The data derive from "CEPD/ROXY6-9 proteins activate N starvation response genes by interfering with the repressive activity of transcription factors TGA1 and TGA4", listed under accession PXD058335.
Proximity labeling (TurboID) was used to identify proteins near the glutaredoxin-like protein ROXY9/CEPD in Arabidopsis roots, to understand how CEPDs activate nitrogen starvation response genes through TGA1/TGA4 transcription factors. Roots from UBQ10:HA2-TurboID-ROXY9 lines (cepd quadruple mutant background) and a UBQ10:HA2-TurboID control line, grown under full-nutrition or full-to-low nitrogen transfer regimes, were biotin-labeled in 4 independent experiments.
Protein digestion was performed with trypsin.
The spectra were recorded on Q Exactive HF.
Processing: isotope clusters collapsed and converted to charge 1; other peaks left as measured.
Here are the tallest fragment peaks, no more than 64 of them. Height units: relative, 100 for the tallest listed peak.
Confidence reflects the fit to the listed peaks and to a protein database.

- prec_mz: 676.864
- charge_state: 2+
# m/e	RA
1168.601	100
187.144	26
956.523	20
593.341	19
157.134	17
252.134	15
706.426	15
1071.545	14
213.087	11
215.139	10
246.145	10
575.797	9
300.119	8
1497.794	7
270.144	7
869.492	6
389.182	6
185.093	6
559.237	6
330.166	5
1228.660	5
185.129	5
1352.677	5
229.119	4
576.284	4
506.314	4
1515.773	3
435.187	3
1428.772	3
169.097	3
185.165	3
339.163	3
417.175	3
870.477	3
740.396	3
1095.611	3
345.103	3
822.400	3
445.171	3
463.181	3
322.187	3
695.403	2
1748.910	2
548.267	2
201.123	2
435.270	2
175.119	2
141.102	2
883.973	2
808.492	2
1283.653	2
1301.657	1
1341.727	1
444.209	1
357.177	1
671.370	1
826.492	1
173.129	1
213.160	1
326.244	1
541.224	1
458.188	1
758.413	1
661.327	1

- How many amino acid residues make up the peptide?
  Number of residues: 12.

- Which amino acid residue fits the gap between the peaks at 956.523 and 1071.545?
  The observed gap, 115.022, agrees with the residue mass of aspartate (D), 115.027.

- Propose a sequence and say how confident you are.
  AIPDSYLSAIFR (0.99)

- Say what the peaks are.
  y1 175.119 | y2 322.187 | y3 435.270 | y4 506.314 | y5 593.341 | y6 706.426 | y7 869.492 | y8 956.523 | y9 1071.545 | y10 1168.601 | b2 185.129 | y10-H2O++ 575.797 | y10-NH3++ 576.284 | a2 157.134 | int(LS-CO) 173.129 | int(PD-CO) 185.093 | int(LS) 201.123 | int(PD) 213.087 | int(PDS) 300.119 | int(PDSY) 463.181

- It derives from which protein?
  Mitogen-activated protein kinase kinase 2 (MKK2, Q9S7U9), residues 162 to 173 (other genes whose proteins hold it: 2).

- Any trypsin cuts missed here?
  No site was missed.